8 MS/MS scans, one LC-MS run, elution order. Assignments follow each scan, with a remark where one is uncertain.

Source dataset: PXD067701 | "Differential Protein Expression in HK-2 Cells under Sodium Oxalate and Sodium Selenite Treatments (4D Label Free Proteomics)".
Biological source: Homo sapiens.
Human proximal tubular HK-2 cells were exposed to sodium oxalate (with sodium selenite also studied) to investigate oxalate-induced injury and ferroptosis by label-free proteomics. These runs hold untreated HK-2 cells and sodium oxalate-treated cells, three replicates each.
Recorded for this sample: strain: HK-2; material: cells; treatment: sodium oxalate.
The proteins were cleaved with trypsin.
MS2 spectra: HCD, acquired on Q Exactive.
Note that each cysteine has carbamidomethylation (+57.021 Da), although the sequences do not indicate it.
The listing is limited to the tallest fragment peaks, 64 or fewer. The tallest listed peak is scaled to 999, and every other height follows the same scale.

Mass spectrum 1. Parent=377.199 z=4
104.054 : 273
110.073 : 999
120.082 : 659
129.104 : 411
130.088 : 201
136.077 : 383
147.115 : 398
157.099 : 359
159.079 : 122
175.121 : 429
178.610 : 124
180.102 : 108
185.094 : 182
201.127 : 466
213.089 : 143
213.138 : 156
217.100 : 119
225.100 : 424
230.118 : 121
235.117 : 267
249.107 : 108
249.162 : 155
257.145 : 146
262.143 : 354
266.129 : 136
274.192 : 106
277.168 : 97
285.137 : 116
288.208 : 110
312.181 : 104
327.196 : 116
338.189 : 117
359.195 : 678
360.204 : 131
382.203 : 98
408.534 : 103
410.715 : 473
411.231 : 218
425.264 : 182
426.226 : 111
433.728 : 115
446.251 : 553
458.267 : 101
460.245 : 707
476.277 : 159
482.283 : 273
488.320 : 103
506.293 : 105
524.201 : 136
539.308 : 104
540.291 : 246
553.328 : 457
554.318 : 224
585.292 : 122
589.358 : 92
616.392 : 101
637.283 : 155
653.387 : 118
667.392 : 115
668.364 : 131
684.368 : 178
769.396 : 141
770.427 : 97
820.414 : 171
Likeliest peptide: SHLGRPDGVPMPDK, almost certain
Modified residues: none
Intensity explained: 38%
Cleavages seen: 8 of 13
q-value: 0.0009
Cleavage: one end was not made by the enzyme
Ions assigned:
- y1, 147.115
- y2, 262.143
- y3, 359.195
- y3(2+), 180.102
- b2, 225.100
- b3, 338.189
- b7(2+), 382.203
- b8, 820.414
- b8(2+), 410.715
- b9(2+), 460.245
- y1-H2O, 129.104
- y1-NH3, 130.088
- y6-H2O, 668.364
- imm. M, 104.054
- imm. H, 110.073

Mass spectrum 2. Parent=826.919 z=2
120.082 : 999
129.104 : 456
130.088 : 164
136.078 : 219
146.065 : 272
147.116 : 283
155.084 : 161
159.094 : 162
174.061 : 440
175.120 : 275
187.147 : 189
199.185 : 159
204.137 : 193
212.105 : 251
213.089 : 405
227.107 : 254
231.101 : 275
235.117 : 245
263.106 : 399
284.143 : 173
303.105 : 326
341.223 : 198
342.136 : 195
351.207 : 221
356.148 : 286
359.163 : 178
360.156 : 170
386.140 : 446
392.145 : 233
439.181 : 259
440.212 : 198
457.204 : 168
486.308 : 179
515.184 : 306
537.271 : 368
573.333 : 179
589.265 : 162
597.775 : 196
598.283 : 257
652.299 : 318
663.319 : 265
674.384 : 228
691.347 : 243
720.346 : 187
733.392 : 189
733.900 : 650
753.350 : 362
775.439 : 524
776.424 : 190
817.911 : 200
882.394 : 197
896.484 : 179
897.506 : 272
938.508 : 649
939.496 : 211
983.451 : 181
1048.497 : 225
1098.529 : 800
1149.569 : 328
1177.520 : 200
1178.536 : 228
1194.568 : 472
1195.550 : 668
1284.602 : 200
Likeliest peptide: ITGPWCYTTSPTLR, almost certain
Modified residues: only the fixed ones
Intensity explained: 25%
Cleavages seen: 9 of 13
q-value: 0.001
Source protein: Prothrombin (F2, P00735)
Residues: 165-178
Cleavage: one end was not made by the enzyme
Ions assigned:
- y1, 175.120
- y4, 486.308
- y5, 573.333
- y6, 674.384
- y7, 775.439
- y8, 938.508
- y9, 1098.529
- y10, 1284.602
- y11(2+), 691.347
- b4-H2O, 351.207
- b5-H2O, 537.271
- a2, 187.147
- precursor-H2O(2+), 817.911
- imm. Y, 136.078
- imm. W, 159.094

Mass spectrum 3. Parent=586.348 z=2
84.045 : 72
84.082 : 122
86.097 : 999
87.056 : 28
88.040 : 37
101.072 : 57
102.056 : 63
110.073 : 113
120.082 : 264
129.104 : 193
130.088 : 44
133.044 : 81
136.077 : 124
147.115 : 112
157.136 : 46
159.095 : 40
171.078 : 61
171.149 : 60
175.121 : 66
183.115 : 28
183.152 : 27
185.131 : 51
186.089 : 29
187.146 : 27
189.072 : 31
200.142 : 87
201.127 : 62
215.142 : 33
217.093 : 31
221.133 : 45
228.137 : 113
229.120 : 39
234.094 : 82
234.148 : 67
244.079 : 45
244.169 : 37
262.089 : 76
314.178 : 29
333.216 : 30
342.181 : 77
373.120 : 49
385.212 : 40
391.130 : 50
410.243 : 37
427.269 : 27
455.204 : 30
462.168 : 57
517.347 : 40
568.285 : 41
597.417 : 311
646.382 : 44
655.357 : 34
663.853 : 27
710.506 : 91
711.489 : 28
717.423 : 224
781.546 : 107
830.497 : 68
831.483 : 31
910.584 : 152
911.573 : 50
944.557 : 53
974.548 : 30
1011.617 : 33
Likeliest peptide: GGINIAEALVSK, almost certain
Modified residues: none
Intensity explained: 45%
Cleavages seen: 7 of 11
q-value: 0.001
Source protein: Staphylococcal nuclease domain-containing protein 1 (SND1, Q7KZF4)
Residues: 446-457
Cleavage: one end was not made by the enzyme
Ions assigned:
- y1, 147.115
- y2, 234.148
- y3, 333.216
- y6, 646.382
- y7, 717.423
- y9, 944.557
- b3, 228.137
- b4, 342.181
- y1-H2O, 129.104
- y1-NH3, 130.088
- a2, 87.056
- a3, 200.142
- int IAEA, 385.212
- imm. E-H2O, 84.045
- imm. K-NH3, 84.082
- imm. L/I, 86.097
- imm. E, 102.056

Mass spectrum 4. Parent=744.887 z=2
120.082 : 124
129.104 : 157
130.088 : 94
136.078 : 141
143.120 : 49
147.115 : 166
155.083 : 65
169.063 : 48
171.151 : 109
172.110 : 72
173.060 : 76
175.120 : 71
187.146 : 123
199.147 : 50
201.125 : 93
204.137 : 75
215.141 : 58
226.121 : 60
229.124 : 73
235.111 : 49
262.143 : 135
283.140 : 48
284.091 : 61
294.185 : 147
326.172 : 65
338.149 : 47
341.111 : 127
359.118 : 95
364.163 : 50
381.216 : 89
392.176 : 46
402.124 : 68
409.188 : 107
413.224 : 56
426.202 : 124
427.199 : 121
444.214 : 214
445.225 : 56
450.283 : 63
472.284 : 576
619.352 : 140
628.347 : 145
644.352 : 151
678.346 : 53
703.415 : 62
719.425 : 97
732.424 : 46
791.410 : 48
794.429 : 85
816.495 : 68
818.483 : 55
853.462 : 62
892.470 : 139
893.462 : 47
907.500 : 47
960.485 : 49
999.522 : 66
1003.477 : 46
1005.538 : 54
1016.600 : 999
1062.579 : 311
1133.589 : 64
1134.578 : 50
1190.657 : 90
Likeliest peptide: SGGPGAGLCLFPLDK, almost certain
Modified residues: only the fixed ones
Intensity explained: 34%
Cleavages seen: 7 of 14
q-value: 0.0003
Source protein: Plexin-B2 (PLXNB2, O15031)
Residues: 304-318
Cleavage: one end was not made by the enzyme
Ions assigned:
- y1, 147.115
- y2, 262.143
- y4, 472.284
- y5, 619.352
- y7, 892.470
- y9, 1062.579
- y12(2+), 644.352
- b6, 427.199
- y1-H2O, 129.104
- y1-NH3, 130.088
- b5-H2O, 338.149
- b6-H2O, 409.188
- int PGA, 226.121
- int PLD, 326.172
- imm. F, 120.082

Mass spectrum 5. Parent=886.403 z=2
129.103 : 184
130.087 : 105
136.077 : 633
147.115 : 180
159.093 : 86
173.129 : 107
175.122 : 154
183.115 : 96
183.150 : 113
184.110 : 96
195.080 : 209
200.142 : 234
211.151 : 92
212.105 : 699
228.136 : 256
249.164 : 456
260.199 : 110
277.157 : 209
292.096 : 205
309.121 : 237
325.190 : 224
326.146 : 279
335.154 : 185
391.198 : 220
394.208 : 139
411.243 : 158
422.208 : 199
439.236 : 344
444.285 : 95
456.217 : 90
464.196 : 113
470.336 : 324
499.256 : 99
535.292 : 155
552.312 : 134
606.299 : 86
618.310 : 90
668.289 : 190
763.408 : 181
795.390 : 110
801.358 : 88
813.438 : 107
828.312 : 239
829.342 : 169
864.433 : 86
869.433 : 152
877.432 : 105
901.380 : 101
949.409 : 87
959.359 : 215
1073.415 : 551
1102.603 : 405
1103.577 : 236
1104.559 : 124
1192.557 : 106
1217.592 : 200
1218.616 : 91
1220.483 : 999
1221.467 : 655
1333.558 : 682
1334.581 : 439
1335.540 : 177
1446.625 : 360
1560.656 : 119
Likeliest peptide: NPNLLFNMCGFECR, almost certain
Modified residues: only the fixed ones
Intensity explained: 49%
Cleavages seen: 11 of 13
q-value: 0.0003
Source protein: Pre-mRNA-processing-splicing factor 8 (PRPF8, Q6P2Q9)
Residues: 1182-1195
Cleavage: one end was not made by the enzyme
Ions assigned:
- y1, 175.122
- y2, 335.154
- y3, 464.196
- y5, 668.289
- y6, 828.312
- y7, 959.359
- y8, 1073.415
- y9, 1220.483
- y10, 1333.558
- y11, 1446.625
- y12, 1560.656
- b2, 212.105
- b3, 326.146
- b4, 439.236
- b5, 552.312
- b7, 813.438
- b2-NH3, 195.080
- b3-NH3, 309.121
- b4-NH3, 422.208
- b5-NH3, 535.292
- a2, 184.110
- int NL-CO, 200.142
- int NL, 228.136
- int PNL, 325.190

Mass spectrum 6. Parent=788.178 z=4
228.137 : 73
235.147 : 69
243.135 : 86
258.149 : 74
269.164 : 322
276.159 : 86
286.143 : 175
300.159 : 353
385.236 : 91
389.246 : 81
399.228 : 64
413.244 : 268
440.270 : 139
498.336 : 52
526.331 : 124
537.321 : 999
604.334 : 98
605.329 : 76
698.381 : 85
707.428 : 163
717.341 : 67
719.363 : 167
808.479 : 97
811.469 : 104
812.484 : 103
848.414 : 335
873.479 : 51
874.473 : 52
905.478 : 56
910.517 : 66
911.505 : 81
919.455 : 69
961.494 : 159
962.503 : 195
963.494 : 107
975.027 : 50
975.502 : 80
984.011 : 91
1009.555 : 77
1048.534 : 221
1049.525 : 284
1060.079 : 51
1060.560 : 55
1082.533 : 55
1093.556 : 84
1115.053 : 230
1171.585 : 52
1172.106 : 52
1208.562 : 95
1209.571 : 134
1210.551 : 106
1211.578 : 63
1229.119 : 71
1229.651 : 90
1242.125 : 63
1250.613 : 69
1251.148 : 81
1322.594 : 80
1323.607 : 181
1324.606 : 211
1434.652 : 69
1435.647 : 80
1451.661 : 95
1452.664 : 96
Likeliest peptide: VYEGERPLTK(carb)DNHLLGTFDLTGIPPAPR, less likely; else (carb)-VYEGERPLTKDNHLLGTFDLTGIPPAPR, less likely
These differ only in where the modification sits.
Ions assigned, assuming the first:
- y4, 440.270
- y5, 537.321
- y5(2+), 269.164
- y7, 707.428
- y8, 808.479
- b14(2+), 848.414
- b17(2+), 984.011
- b19(2+), 1115.053
- b20(2+), 1171.585
- b22(2+), 1250.613
- b6-NH3, 717.341
- b17-NH3(2+), 975.502
- b18-H2O(2+), 1048.534
- b22-NH3(2+), 1242.125
- a2, 235.147

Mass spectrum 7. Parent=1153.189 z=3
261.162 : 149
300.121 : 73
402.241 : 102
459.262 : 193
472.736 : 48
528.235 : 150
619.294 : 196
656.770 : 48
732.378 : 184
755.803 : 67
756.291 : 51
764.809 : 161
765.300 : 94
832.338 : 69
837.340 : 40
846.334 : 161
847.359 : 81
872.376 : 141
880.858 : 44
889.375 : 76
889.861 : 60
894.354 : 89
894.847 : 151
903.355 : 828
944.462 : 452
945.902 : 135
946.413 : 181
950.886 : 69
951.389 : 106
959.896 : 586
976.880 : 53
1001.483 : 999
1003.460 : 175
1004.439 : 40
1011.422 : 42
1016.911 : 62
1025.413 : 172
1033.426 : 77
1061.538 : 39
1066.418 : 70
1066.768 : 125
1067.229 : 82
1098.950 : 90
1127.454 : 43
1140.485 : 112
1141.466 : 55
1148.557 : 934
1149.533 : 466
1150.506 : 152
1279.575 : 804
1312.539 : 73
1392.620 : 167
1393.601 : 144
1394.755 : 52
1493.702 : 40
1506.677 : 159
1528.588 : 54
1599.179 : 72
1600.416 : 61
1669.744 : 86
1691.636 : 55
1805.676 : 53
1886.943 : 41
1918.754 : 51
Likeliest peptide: LFPNSLDQTDMHGDSEYN(deam)IMFGPDICGPGTK, about even; else LFPN(deam)SLDQTDMHGDSEYNIMFGPDICGPGTK, less likely; else LFPNSLDQ(deam)TDMHGDSEYNIMFGPDICGPGTK, less likely
These differ only in where the modification sits.
Ions assigned, assuming the first:
- y4, 402.241
- y5, 459.262
- y6, 619.294
- y7, 732.378
- y9, 944.462
- y9(2+), 472.736
- y10, 1001.483
- y11, 1148.557
- y12, 1279.575
- y25(2+), 1393.601
- y29(2+), 1599.179
- b2, 261.162
- b18(2+), 1033.426

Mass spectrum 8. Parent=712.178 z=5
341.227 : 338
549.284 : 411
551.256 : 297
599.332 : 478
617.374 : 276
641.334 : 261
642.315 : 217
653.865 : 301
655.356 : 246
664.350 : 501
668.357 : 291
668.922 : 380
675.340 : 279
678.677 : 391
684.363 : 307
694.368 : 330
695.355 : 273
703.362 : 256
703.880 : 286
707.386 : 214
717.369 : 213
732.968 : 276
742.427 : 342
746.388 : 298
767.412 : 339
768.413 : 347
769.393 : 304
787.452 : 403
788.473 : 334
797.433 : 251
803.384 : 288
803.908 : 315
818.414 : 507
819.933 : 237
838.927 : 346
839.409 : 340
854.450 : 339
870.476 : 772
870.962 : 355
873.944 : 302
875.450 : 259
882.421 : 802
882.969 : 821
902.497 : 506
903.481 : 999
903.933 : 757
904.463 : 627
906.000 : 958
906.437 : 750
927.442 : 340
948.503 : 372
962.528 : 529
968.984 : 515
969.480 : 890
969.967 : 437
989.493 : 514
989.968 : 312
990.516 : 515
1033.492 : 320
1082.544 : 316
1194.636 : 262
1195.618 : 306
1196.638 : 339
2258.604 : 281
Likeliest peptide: QSKPVTTPEEIAQVATISAN(deam)GDKEIGNIISDAMK, about even
Ions assigned:
- y5, 551.256
- y13(2+), 717.369
- y15(2+), 803.384
- y16(2+), 838.927
- y17(2+), 882.421
- y19(2+), 989.493
- b10(2+), 549.284
- b12(2+), 641.334
- b14-NH3(2+), 746.388